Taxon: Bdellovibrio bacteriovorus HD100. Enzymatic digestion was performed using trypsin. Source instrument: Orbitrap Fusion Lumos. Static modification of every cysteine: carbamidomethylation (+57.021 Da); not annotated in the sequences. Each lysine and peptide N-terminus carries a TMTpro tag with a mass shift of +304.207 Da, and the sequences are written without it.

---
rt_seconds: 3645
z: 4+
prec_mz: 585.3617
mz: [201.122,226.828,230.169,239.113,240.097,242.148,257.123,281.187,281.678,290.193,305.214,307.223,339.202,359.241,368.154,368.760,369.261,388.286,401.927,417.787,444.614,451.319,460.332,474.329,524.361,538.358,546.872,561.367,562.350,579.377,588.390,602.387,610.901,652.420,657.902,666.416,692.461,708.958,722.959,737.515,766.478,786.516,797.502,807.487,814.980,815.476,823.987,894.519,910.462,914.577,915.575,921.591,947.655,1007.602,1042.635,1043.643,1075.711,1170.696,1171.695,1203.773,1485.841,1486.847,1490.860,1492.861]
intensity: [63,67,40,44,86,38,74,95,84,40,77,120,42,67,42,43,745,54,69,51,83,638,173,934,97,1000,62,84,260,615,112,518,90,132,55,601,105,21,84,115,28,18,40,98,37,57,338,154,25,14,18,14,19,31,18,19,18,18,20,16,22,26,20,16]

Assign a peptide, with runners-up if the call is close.
KPIQQQLSDIQK, probability 99%

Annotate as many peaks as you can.
451.32: y1 +K | 579.38: y2 +Q | 290.19: y2 2+ | 692.46: y3 +I | 807.49: y4 +D | 894.52: y5 +S | 1007.60: y6 +L | 737.52: b1 +K | 369.26: b1 2+ | 417.79: b2 2+ +P | 947.66: b3 +I | 474.33: b3 2+ | 1075.71: b4 +Q | 538.36: b4 2+ | 1203.77: b5 +Q | 602.39: b5 2+ | 666.42: b6 2+ +Q | 722.96: b7 2+ +L | 766.48: b8 2+ +S | 823.99: b9 2+ +D | 561.37: y2-H2O | 562.35: y2-NH3 | 281.68: y2-NH3 2+ | 1486.85: y10-H2O | 657.90: b6-NH3 2+ | 814.98: b9-H2O 2+ | 815.48: b9-NH3 2+ | 201.12: internal-LS | 242.15: internal-IQ | 257.12: internal-QQ | 339.20: internal-PIQ | 305.21: tag ion

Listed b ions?
b1, b2, b3, b4, b5, b6, b7, b8 and b9.

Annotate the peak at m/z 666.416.
The peak at m/z 666.416 belongs to b6 2+, i.e. the first 6 residues (KPIQQQ), charge 2+.

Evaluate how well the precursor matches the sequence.
By calculation the m/z is 585.3623, which means an error of -1.1 ppm.